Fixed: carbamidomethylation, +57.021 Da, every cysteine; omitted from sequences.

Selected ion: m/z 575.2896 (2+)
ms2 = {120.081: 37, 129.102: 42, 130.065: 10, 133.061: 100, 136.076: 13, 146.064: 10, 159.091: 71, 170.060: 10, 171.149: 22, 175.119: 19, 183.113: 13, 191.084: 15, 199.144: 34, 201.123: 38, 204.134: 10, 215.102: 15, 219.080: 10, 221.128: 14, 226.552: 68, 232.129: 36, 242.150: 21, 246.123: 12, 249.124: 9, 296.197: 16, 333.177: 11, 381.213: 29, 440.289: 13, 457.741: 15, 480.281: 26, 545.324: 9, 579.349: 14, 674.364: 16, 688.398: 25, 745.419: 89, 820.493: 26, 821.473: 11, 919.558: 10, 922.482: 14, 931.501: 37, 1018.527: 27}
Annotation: 175.119: y1 | 688.398: y6 | 745.419: y7 | 931.501: y8 | 1018.527: y9 | 219.080: b2 | 457.741: y8-NH3^2 | 191.084: a2 | 159.091: Imm-W
Top candidate: MSWGGTLIER, probability 99%
Mods: none
Formula: C50H80N14O15S
Cleavages seen: 5 of 9
Observed mass: 1148.565 Da
Residues whose order the peaks leave open: G5-E9

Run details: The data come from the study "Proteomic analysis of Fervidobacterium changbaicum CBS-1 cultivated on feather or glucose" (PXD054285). Biological source: Fervidobacterium changbaicum. Sample details: strain: CBS-1; genome: CP026721. For digestion, trypsin was used. Data were collected on Orbitrap Exploris 480.